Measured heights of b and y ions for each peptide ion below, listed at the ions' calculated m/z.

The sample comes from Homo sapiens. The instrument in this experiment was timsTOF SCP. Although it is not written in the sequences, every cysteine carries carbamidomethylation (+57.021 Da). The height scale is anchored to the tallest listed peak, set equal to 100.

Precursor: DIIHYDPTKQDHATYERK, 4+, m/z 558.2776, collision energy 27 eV
[
* 432.257(84.7) [y(3)]
* 479.261(71.0) [b(4)]
* 574.278(45.0) [y(9)^2+]
* 595.320(67.9) [y(4)]
* 642.325(93.1) [b(5)]
* 663.820(81.7) [b(11)^2+]
* 688.849(59.5) [y(11)^2+]
* 696.367(79.4) [y(5)]
* 732.349(65.6) [b(12)^2+]
* 737.376(85.5) [y(12)^2+]
* 757.352(52.7) [b(6)]
* 767.405(81.7) [y(6)]
* 794.889(100.0) [y(13)^2+]
* 876.421(66.4) [y(14)^2+]
* 904.464(31.3) [y(7)]
* 1001.492(38.9) [y(16)^2+]
* 1275.644(45.0) [y(10)]
]

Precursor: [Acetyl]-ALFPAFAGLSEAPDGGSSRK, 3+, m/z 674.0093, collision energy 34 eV
[
* 374.207(20.6) [b(3)]
* 402.204(57.9) [y(8)^2+]
* 471.260(51.2) [b(4)]
* 591.321(45.5) [y(6)]
* 630.813(24.4) [y(13)^2+]
* 775.384(62.7) [y(16)^2+]
* 803.401(27.3) [y(8)]
* 823.910(100.0) [y(17)^2+]
* 874.438(43.1) [y(9)]
* 1090.512(27.8) [y(11)]
]

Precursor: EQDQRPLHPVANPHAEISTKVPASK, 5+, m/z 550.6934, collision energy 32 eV
[
* 234.145(34.1) [y(2)]
* 305.182(25.9) [y(3)]
* 365.727(30.0) [y(7)^2+]
* 402.235(100.0) [y(4)]
* 409.243(25.6) [y(8)^2+]
* 434.220(18.6) [b(7)^2+]
* 465.785(25.4) [y(9)^2+]
* 501.303(30.2) [y(5)]
* 502.749(21.0) [b(8)^2+]
* 530.306(25.4) [y(10)^2+]
* 565.824(29.5) [y(11)^2+]
* 600.810(34.8) [b(10)^2+]
* 629.398(18.8) [y(6)]
* 634.354(26.3) [y(12)^2+]
* 657.295(15.5) [b(5)]
* 682.880(13.8) [y(13)^2+]
* 693.350(42.7) [b(12)^2+]
* 730.446(18.1) [y(7)]
* 741.876(19.6) [b(13)^2+]
* 817.478(9.9) [y(8)]
* 824.954(33.3) [y(16)^2+]
* 845.924(30.2) [b(15)^2+]
* 867.432(9.9) [b(7)]
* 930.562(30.2) [y(9)]
* 1004.491(15.0) [b(8)]
* 1101.544(12.6) [b(9)]
* 1246.672(6.8) [y(23)^2+]
]

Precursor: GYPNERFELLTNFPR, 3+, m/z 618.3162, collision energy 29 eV
[
* 272.172(100.0) [y(2)]
* 419.240(62.8) [y(3)]
* 497.225(53.9) [b(8)^2+]
* 533.283(37.8) [y(4)]
* 634.331(79.5) [y(5)]
* 660.833(58.3) [b(11)^2+]
* 747.415(41.7) [y(6)]
* 768.402(100.0) [y(12)^2+]
* 816.928(59.6) [y(13)^2+]
* 993.442(36.5) [b(8)]
]

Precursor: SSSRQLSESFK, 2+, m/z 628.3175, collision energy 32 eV
[
* 294.181(76.1) [y(2)]
* 381.213(74.3) [y(3)]
* 418.204(85.3) [b(4)]
* 659.347(51.4) [b(6)]
* 710.372(25.7) [y(6)]
* 746.379(91.7) [b(7)]
* 875.422(100.0) [b(8)]
* 962.454(75.2) [b(9)]
* 1109.522(18.3) [b(10)]
]

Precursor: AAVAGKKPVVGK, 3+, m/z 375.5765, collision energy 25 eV
[
* 204.134(32.0) [y(2)]
* 303.203(85.6) [y(3)]
* 491.824(100.0) [y(10)^2+]
* 499.324(59.5) [y(5)]
* 812.535(44.4) [y(8)]
]

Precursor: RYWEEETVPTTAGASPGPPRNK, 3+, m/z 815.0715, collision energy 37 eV
[
* 320.172(100.0) [b(2)]
* 383.222(83.6) [y(7)^2+]
* 514.310(51.7) [y(4)]
* 547.251(80.2) [b(8)^2+]
* 576.810(75.0) [y(12)^2+]
* 611.362(41.4) [y(5)]
* 668.384(79.3) [y(6)]
* 675.860(89.6) [y(14)^2+]
* 760.854(93.9) [b(13)^2+]
* 765.437(43.1) [y(7)]
* 852.469(44.8) [y(8)]
* 893.379(70.7) [b(6)]
* 980.527(53.5) [y(10)]
* 994.427(43.1) [b(7)]
* 1051.564(52.6) [y(11)]
* 1093.495(18.1) [b(8)]
]

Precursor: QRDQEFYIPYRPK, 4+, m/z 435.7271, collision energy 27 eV
[
* 330.695(42.7) [y(5)^2+]
* 400.194(31.3) [b(3)]
* 400.267(35.6) [y(3)]
* 528.253(21.4) [b(4)]
* 563.330(31.1) [y(4)]
* 657.295(27.9) [b(5)]
* 660.383(100.0) [y(5)]
* 773.467(35.6) [y(6)]
* 936.530(17.9) [y(7)]
]

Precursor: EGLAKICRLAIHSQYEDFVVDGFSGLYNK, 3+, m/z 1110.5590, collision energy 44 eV
[
* 424.219(39.3) [y(3)]
* 537.303(49.7) [y(4)]
* 992.999(100.0) [b(17)^2+]
* 1052.984(73.1) [y(18)^2+]
* 1099.542(43.5) [y(10)]
* 1109.526(62.7) [y(19)^2+]
* 1112.625(41.4) [b(10)]
* 1165.602(18.6) [b(20)^2+]
]

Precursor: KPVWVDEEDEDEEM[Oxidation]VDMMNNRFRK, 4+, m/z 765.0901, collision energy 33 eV
[
* 325.223(35.8) [b(3)]
* 417.738(46.8) [y(6)^2+]
* 427.724(14.3) [b(7)^2+]
* 492.245(25.7) [b(8)^2+]
* 511.303(9.8) [b(4)]
* 548.779(30.9) [y(8)^2+]
* 549.759(33.2) [b(9)^2+]
* 606.292(47.9) [y(9)^2+]
* 610.371(36.6) [b(5)]
* 614.280(3.4) [b(10)^2+]
* 655.826(34.0) [y(10)^2+]
* 671.794(35.8) [b(11)^2+]
* 725.398(30.2) [b(6)]
* 729.344(30.9) [y(11)^2+]
* 736.315(33.2) [b(12)^2+]
* 793.865(39.2) [y(12)^2+]
* 800.836(45.3) [b(13)^2+]
* 854.441(26.8) [b(7)]
* 858.387(63.0) [y(13)^2+]
* 874.354(47.2) [b(14)^2+]
* 915.900(100.0) [y(14)^2+]
* 923.888(24.5) [b(15)^2+]
* 980.422(38.1) [y(15)^2+]
* 981.401(49.8) [b(16)^2+]
* 983.483(18.5) [b(8)]
* 1098.510(23.8) [b(9)]
* 1227.553(12.8) [b(10)]
]

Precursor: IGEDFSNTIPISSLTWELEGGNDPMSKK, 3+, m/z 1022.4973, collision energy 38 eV
[
* 300.155(90.8) [b(3)]
* 362.240(100.0) [y(3)]
* 415.182(56.3) [b(4)]
* 562.251(85.1) [b(5)]
* 590.333(86.2) [y(5)]
* 977.457(32.2) [b(9)]
* 1045.017(11.5) [y(19)^2+]
]

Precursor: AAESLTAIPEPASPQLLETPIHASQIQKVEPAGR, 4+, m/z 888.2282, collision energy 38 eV
[
* 529.273(84.9) [y(5)]
* 573.288(86.8) [b(6)]
* 628.341(46.2) [y(6)]
* 644.325(82.1) [b(7)]
* 756.436(32.1) [y(7)]
* 757.409(100.0) [b(8)]
* 931.000(59.4) [y(17)^2+]
]

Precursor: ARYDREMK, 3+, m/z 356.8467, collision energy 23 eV
[
* 278.153(17.7) [y(2)]
* 282.152(67.9) [y(4)^2+]
* 331.672(100.0) [b(5)^2+]
* 339.666(58.8) [y(5)^2+]
* 396.193(98.6) [b(6)^2+]
* 421.197(61.2) [y(6)^2+]
* 461.714(49.8) [b(7)^2+]
* 506.236(29.7) [b(4)]
* 563.297(8.6) [y(4)]
* 662.337(57.9) [b(5)]
* 678.324(34.9) [y(5)]
* 791.379(39.2) [b(6)]
* 841.387(35.9) [y(6)]
]

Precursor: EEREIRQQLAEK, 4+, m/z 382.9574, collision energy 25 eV
[
* 276.155(30.1) [y(2)]
* 347.193(79.2) [y(3)]
* 407.214(64.2) [b(6)^2+]
* 415.194(100.0) [b(3)]
* 460.277(53.8) [y(4)]
* 471.244(12.7) [b(7)^2+]
* 535.273(66.5) [b(8)^2+]
* 544.236(26.0) [b(4)]
* 627.333(54.9) [b(10)^2+]
* 635.865(56.1) [y(10)^2+]
* 657.320(35.3) [b(5)]
]